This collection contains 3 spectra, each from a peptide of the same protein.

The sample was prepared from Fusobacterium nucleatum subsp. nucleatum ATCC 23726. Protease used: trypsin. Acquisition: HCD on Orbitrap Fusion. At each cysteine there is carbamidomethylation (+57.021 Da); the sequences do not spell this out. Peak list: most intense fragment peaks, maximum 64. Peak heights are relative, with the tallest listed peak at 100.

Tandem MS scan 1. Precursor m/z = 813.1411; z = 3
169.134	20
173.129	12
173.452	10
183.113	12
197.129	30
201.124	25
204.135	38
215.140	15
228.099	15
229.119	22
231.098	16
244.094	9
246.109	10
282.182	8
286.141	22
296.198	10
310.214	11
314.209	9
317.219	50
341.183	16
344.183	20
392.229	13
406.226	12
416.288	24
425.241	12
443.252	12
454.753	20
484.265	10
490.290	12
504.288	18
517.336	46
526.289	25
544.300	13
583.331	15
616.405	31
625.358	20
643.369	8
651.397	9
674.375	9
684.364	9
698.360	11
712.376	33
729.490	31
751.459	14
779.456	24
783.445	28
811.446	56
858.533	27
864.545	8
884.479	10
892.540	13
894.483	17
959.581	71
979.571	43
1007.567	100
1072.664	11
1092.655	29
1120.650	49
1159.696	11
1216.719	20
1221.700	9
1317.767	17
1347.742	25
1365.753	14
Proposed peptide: LDGAAQRVPVITGSITELVTVLGK
Estimated probability: 99%
Fragment ions: 204.135: y2, 317.219: y3, 416.288: y4, 517.336: y5, 616.405: y6, 729.490: y7, 858.533: y8, 959.581: y9, 1072.664: y10, 1159.696: y11, 1216.719: y12, 1317.767: y13, 229.119: b2, 286.141: b3, 712.376: b7, 811.446: b8, 406.226: b8++, 454.753: b9++, 1007.567: b10, 504.288: b10++, 1120.650: b11, 1221.700: b12, 1365.753: b14, 1347.742: b14-H2O, 674.375: b14-H2O++, 201.124: a2, 783.445: a8, 979.571: a10, 1092.655: a11, 169.134: internal VP-CO, 197.129: internal VP, 215.140: internal IT, 228.099: internal TGS-H2O, 231.098: internal TE, 244.094: internal DGA, 246.109: internal TGS, 296.198: internal VPV, 310.214: internal PVI, 314.209: internal VIT, 344.183: internal ITE, 443.252: internal TELV

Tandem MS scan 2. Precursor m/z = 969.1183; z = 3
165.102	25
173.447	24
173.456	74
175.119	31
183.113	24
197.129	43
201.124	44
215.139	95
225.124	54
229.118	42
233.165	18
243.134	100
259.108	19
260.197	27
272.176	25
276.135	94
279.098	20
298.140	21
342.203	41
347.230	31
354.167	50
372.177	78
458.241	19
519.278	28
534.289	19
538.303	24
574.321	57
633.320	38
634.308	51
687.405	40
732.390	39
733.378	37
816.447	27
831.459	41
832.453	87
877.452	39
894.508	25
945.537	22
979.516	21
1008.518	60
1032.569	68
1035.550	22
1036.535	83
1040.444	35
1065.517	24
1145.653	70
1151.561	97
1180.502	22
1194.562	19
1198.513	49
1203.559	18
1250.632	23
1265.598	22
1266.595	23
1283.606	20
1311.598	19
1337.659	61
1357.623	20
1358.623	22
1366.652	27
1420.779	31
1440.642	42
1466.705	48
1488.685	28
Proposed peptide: YDSAQGRFDGTIEVTDDGFVVNGDSIK
Estimated probability: 99%
Fragment ions: 260.197: y2, 347.230: y3, 519.278: y5, 633.320: y6, 732.390: y7, 831.459: y8, 1035.550: y10, 1265.598: y12, 1366.652: y13, 279.098: b2, 1040.444: b9, 1198.513: b11, 1311.598: b12, 1440.642: b13, 1180.502: b11-H2O, 1283.606: a12, 1266.595: y12 isotope
Probable second peptide in the scan: ELEVESVDGYELGQEIK, 2+, precursor 968.97. Ions: 243.134: b2, 372.177: b3, 574.321: y5, 687.405: y6, 816.447: y7, 979.516: y8, 1036.535: y9, 1151.561: y10, 1250.632: y11, 1337.659: y12, 1466.705: y13

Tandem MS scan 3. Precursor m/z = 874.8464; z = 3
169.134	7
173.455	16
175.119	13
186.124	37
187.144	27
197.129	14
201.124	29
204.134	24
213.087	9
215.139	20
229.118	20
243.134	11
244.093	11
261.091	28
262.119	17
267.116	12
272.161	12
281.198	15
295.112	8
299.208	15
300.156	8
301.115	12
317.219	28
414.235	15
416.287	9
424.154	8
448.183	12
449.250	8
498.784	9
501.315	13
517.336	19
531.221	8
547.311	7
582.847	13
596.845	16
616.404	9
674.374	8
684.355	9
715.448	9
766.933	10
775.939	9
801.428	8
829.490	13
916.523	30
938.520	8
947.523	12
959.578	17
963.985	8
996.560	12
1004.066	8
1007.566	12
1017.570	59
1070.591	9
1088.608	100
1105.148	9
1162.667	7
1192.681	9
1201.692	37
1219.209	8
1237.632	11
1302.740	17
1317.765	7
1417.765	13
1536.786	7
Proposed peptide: GKLDGAAQRVPVITGSITELVTVLGK
Estimated probability: 99%
Fragment ions: 204.134: y2, 317.219: y3, 416.287: y4, 517.336: y5, 616.404: y6, 959.578: y9, 1317.765: y13, 1105.148: y22++, 1162.667: y23++, 1219.209: y24++, 186.124: b2, 299.208: b3, 414.235: b4, 449.250: b9++, 996.560: b10, 498.784: b10++, 547.311: b11++, 1192.681: b12, 596.845: b12++, 775.939: b16++, 947.523: b19++, 1004.066: b20++, 281.198: b3-H2O, 766.933: b16-H2O++, 938.520: b19-H2O++, 1201.692: b24-NH3++, 244.093: internal DGA, 272.161: internal ITG
Probable second peptide in the scan: FGGADTLATSNTIAAAIR, 2+, precursor 875.46. Ions: 175.119: y1, 262.119: b3, 448.183: b5, 501.315: y5, 715.448: y7, 829.490: y8, 916.523: y9, 1017.570: y10, 1088.608: y11, 1302.740: y13, 1417.765: y14

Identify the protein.
Glyceraldehyde-3-phosphate dehydrogenase (gap, D5RAR0).

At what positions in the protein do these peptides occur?
YDSAQGRFDGTIEVTDDGFVVNGDSIK (47-73), GKLDGAAQRVPVITGSITELVTVLGK (226-251), LDGAAQRVPVITGSITELVTVLGK (228-251).

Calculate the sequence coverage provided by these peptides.
They cover 53 of 335 residues (16%).